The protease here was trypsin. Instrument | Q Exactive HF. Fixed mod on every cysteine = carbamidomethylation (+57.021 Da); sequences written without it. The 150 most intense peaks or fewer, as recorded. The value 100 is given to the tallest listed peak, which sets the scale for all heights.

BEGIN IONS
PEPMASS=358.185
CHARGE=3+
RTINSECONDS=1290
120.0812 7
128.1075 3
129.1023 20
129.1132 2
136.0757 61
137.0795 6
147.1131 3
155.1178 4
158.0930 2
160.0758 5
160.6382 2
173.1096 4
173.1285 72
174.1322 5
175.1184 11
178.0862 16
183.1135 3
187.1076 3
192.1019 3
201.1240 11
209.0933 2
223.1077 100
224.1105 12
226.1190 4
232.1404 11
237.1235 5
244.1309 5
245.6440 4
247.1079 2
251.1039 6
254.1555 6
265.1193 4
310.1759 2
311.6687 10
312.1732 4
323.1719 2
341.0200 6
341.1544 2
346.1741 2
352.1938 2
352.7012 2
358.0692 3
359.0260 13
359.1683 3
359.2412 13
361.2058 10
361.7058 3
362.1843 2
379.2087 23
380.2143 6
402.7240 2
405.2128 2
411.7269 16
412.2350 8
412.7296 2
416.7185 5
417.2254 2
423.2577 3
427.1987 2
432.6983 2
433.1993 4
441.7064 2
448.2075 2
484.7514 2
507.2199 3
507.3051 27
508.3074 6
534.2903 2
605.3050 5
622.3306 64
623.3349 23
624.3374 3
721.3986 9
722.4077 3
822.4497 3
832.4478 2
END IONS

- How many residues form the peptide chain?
  9 amino acid residues.

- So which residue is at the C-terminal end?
  Arginine, written R.

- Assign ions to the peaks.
  175.1184 is y1 +R; 232.1404 is y2 +G; 379.2087 is y3 +F; 507.3051 is y4 +K; 254.1555 is y4++; 622.3306 is y5 +D; 311.6687 is y5++; 721.3986 is y6 +V; 361.2058 is y6++; 822.4497 is y7 +T; 411.7269 is y7++; 251.1039 is b2 +SY; 158.0930 is y1-NH3; 362.1843 is y3-NH3; 245.6440 is y4-NH3++; 605.3050 is y5-NH3; 352.1938 is y6-H2O++; 402.7240 is y7-H2O++; 223.1077 is a2; 173.1285 is int. TV-CO; 183.1135 is int. TV-H2O; 201.1240 is int. TV; 237.1235 is int. YT-CO; 244.1309 is int. DK; 247.1079 is int. YT-H2O; 265.1193 is int. YT; 120.0812 is imm. F; 129.1132 is imm. R; 136.0757 is imm. Y; 137.0795 is imm. Y isotope; 174.1322 is int. TV-CO isotope; 224.1105 is a2 isotope; 312.1732 is y5++ isotope; 361.7058 is y6++ isotope; 380.2143 is y3 isotope; 508.3074 is y4 isotope; 623.3349 is y5 isotope; 624.3374 is y5 2nd isotope; 722.4077 is y6 isotope

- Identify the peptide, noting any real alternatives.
  SYTVDKFGR
Confidence in the match: very strong
Next best: -

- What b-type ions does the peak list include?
  b2.